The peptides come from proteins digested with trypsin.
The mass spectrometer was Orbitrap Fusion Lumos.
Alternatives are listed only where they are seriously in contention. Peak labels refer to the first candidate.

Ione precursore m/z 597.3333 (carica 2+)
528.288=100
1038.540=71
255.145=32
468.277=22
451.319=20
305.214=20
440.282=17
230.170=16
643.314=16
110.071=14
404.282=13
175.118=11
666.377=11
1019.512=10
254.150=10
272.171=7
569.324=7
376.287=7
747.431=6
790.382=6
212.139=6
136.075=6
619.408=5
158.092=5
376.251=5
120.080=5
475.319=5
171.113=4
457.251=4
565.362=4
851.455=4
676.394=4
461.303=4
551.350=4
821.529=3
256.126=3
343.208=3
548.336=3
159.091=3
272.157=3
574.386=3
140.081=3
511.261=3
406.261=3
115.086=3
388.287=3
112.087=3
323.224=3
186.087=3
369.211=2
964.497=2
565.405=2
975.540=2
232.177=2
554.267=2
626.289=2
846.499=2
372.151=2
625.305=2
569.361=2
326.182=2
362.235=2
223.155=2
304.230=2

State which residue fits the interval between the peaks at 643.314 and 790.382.
Peak-to-peak difference 147.068; matches phenylalanine (F), residue mass 147.068.

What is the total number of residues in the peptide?
Its length is 9 residues.

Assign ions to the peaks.
y1 at 175.118 | y2 at 272.171 | y3 at 343.208 | y5 at 457.251 | y6 at 528.288 | y7 at 643.314 | y8 at 790.382 | b1 at 404.282 | b2 at 551.350 | b3 at 666.377 | b6 at 851.455 | y1-NH3 at 158.092 | y2-NH3 at 255.145 | y3-NH3 at 326.182 | y6-NH3 at 511.261 | y7-NH3 at 626.289 | a1 at 376.287 | int(AGG) at 186.087 | imm(R-NH3) at 112.087 | imm(F) at 120.080 | whole tag at 305.214

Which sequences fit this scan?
{"(tmtpro)-VFN(deam)AGGAPR": "99%"}